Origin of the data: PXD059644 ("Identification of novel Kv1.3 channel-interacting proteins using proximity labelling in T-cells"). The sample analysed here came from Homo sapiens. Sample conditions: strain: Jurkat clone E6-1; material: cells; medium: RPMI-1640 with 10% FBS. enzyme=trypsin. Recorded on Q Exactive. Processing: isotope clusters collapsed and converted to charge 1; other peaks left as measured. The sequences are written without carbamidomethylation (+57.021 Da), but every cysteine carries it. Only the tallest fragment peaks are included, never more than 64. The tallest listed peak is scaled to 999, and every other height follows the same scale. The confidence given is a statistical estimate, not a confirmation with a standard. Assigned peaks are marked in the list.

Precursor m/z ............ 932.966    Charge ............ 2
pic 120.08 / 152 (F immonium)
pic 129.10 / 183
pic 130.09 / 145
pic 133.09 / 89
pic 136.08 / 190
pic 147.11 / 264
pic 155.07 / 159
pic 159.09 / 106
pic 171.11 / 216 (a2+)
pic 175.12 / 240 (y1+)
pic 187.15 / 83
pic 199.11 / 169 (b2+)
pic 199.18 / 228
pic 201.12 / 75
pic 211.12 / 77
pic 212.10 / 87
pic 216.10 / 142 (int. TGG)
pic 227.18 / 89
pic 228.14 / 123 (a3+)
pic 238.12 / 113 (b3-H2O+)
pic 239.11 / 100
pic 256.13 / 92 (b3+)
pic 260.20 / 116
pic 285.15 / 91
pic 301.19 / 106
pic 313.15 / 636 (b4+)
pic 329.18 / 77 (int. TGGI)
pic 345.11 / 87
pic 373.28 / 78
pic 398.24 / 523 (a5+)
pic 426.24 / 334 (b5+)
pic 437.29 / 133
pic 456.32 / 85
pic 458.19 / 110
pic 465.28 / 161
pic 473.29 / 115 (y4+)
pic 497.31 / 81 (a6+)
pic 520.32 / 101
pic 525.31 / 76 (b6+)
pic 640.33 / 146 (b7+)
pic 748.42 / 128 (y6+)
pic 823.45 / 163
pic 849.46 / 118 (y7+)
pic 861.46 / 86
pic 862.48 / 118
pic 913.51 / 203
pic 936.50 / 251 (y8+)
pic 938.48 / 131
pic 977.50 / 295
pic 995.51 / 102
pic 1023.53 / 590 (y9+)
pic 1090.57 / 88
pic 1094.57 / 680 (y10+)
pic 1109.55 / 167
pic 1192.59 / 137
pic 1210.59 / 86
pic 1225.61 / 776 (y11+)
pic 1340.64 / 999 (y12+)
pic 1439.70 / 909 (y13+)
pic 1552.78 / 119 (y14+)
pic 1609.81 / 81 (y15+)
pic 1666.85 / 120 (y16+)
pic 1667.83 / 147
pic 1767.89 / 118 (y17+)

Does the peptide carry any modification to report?
The answer is no.

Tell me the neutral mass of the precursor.
Result 1863.917 Da; calc: (m/z − 1.00728) × 2.

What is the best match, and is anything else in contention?
PTGGIVDMASSTFQGIQR - confident, 99%